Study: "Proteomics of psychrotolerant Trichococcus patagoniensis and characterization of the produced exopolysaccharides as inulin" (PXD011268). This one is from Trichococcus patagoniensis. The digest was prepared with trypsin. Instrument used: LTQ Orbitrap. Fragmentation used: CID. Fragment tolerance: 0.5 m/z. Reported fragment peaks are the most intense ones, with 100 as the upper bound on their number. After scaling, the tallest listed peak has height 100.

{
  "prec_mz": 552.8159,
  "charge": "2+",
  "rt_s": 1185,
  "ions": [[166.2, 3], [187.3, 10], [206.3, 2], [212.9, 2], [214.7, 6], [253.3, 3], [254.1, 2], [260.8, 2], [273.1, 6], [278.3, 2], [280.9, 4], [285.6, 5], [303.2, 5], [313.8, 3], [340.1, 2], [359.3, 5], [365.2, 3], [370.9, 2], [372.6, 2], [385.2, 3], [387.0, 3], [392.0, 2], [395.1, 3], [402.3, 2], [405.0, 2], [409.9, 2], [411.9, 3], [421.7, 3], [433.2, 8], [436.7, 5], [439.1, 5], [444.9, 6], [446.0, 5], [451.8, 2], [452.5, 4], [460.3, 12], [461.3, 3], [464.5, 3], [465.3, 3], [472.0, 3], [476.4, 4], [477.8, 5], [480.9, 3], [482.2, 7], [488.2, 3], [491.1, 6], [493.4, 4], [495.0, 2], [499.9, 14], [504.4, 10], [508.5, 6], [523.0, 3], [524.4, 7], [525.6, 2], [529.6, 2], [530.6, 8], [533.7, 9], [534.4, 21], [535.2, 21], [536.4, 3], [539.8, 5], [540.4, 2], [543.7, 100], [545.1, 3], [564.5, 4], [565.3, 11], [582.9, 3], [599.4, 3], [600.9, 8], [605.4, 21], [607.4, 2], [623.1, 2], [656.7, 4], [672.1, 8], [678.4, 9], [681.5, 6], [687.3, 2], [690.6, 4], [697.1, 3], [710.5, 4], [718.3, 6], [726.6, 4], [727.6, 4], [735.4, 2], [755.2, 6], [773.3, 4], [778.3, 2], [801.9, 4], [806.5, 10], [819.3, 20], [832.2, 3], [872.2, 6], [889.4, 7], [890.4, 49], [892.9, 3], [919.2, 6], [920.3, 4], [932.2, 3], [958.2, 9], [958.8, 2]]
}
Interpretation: TLATLTATGQK 99%
Explained intensity: 38% | Cleavages seen: 7 of 10 | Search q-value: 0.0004 | Source protein: Acetylornithine aminotransferase (argD, A0A2T5IIL7) | Position in protein: 142-152 | Taxon: Trichococcus patagoniensis | Precursor neutral mass: 1103.617 Da
Interpreted peaks: 387.0 b4 | 433.2 y4 | 482.2 b5-18 | 499.9 b5 | 543.7 precursor-18^2 | 605.4 y6 | 718.3 y7 | 755.2 b8-18 | 773.3 b8 | 819.3 y8 | 890.4 y9 | 958.2 b10